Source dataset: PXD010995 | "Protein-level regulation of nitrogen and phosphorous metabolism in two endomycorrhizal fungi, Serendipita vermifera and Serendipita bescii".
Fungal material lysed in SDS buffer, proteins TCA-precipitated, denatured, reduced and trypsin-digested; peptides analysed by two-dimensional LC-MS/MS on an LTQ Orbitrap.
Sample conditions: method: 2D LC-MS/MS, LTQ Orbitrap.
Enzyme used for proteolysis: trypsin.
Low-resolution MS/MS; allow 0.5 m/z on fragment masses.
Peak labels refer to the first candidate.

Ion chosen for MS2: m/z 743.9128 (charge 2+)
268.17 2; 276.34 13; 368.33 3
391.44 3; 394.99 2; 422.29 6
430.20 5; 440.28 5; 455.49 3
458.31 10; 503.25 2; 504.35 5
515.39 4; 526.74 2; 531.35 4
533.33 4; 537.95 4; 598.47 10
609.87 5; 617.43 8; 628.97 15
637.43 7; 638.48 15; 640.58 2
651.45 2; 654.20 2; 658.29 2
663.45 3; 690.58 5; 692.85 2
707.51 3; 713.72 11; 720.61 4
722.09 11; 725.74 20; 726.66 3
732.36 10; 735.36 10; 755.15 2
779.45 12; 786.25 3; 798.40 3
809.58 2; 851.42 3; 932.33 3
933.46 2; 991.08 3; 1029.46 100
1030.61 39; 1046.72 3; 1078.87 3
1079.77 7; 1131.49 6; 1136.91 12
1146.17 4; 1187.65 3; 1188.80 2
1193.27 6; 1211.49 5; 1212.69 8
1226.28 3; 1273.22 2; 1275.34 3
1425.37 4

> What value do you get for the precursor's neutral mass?
Applying (m/z − 1.00728) × 2 yields 1485.811 Da.

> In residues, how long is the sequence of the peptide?
Residues: 14.

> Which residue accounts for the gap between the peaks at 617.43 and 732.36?
For a gap of 114.93, the match is aspartate (D), with residue mass 115.03.

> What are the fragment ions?
276.34 y2 | 430.20 a5 | 440.28 b5-H2O | 458.31 b5 | 504.35 y4 | 515.39 y9++ | 617.43 y5 | 628.97 y12-H2O++ | 732.36 y6 | 1029.46 y9 | 1030.61 y9 M+1 | 1187.65 y11 | 1188.80 y11 M+1

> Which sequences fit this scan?
LVSSAPLSDLIDTR [very strong]

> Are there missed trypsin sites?
Missed cleavages: none.

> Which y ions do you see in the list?
y2, y4, y5, y6, y9 and y11.

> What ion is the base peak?
m/z 1029.46, ion y9, the last 9 residues (PLSDLIDTR), charge 1+.